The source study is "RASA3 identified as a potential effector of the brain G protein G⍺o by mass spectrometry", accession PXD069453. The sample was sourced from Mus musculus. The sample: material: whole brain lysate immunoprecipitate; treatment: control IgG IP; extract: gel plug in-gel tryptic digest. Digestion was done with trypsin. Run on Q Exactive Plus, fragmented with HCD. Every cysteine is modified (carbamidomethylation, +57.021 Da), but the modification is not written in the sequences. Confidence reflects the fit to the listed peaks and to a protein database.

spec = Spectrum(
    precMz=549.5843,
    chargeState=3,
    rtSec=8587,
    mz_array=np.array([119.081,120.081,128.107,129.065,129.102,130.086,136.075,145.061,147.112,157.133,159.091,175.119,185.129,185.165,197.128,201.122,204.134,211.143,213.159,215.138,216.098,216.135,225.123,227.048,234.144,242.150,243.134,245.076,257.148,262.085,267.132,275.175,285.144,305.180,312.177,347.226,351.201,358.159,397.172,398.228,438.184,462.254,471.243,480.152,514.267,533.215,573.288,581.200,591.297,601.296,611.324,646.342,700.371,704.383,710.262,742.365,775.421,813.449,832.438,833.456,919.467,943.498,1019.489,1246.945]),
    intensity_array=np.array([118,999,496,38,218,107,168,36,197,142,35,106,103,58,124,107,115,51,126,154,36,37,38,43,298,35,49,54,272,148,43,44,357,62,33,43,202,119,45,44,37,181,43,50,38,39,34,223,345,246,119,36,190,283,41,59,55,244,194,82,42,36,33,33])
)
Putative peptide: TCGFDFSGALEDISK [secure, 99%]
PTMs: only the fixed ones
Chemical formula: C71H107N17O26S
Matched intensity: 46%
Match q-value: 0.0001
Protein: Aspartate aminotransferase, mitochondrial (Got2, P05202)
Location: 186-200
Order not shown by the fragments: T1-C2, G3-D5
Ions assigned: imm. F 120.081 | y1-H2O 129.102 | y1-NH3 130.086 | y1 147.112 | internal SGA 216.098 | y2-H2O 216.135 | y2 234.144 | internal GAL 242.150 | b2 262.085 | y3 347.226 | internal LED 358.159 | y4 462.254 | internal LEDI 471.243 | internal CGFD 480.152 | y5-H2O 573.288 | b5 581.200 | y5 591.297 | y6 704.383 | b6-H2O 710.262 | y7 775.421 | y8 832.438 | y9 919.467